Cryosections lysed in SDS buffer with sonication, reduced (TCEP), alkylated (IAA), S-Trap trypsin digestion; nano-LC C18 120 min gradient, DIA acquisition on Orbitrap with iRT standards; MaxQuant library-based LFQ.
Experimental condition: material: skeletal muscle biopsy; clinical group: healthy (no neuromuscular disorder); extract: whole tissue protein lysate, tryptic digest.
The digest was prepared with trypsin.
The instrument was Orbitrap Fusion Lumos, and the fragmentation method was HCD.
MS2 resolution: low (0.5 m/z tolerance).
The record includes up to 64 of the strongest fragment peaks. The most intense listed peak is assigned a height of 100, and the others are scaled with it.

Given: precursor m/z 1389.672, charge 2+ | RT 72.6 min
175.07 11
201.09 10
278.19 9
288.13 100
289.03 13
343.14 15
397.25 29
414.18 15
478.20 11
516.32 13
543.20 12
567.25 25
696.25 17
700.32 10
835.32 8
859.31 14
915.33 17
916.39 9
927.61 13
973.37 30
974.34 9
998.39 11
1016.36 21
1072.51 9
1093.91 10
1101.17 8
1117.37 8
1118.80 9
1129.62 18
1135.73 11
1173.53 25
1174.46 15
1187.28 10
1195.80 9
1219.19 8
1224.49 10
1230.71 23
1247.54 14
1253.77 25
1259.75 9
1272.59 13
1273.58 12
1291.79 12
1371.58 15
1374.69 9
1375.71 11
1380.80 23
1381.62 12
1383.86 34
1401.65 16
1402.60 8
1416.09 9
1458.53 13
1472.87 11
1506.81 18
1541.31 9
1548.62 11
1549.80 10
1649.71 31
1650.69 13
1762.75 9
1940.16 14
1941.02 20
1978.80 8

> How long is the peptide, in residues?
It has 24 residues.

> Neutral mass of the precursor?
The neutral mass is 2777.329 Da, from (m/z − 1.00728) × 2.

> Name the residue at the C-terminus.
Lysine, written K.

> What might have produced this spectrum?
DINAEEKDTITFEVTVNYEGISYK [0.99]

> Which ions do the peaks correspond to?
y3 +SYK (397.25); y5 +GI (567.25); y6 +E (696.25); y7 +Y (859.31); y8 +N (973.37); y9 +V (1072.51); y10 +T (1173.53); y11 +V (1272.59); y12 +E (1401.65); y13 +F (1548.62); y14 +T (1649.71); y15 +I (1762.75); y17 +DT (1978.80); y19++ +EK (1118.80); b3 +DIN (343.14); b4 +A (414.18); b5 +E (543.20); b8 +EKD (915.33); b9 +T (1016.36); b10 +I (1129.62); b9-H2O (998.39); a2 (201.09); p-H2O++ (1380.80); b8 M+1 (916.39); y8 M+1 (974.34); y10 M+1 (1174.46); y11 M+1 (1273.58); y12 M+1 (1402.60); y13 M+1 (1549.80); y14 M+1 (1650.69)

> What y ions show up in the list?
y3, y5, y6, y7, y8, y9, y10, y11, y12, y13, y14, y15, y17 and y19.